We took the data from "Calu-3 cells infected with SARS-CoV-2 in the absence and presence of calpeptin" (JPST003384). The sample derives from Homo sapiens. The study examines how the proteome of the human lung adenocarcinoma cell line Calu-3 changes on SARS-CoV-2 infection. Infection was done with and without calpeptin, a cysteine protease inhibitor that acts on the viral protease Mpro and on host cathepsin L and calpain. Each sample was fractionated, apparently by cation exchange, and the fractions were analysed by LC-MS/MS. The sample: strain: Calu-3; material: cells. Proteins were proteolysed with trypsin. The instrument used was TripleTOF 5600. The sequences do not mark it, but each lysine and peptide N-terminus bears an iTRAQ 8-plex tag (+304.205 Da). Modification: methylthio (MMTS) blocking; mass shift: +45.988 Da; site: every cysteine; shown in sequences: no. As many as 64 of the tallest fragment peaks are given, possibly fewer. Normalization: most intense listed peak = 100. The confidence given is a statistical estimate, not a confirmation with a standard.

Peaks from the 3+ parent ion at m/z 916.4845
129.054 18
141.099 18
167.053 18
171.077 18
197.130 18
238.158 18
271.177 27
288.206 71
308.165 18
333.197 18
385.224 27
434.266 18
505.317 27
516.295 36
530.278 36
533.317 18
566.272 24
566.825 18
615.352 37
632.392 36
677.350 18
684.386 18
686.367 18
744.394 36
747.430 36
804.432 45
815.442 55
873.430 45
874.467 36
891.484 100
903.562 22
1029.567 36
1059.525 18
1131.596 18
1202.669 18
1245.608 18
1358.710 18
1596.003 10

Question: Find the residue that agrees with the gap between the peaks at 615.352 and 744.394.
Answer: It works out to 129.042, which fits glutamate (E) (residue mass 129.043).

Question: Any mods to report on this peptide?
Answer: No, none.

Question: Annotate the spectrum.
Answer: 288.206: y2, 516.295: y4, 615.352: y5, 744.394: y6, 815.442: y7, 1029.567: y9, 1358.710: y12, 533.317: b2, 632.392: b3, 747.430: b4, 804.432: b5, 891.484: b6, 271.177: y2-NH3, 385.224: y3-NH3

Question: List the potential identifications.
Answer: EVVDGSPAAASTISEITAEVNNLR (99%)

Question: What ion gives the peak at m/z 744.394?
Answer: That peak, m/z 744.394, is y6: the last 6 residues (EVNNLR), charge 1+.

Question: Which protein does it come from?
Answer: Villin-like protein (VILL, O15195), residues 718 to 741.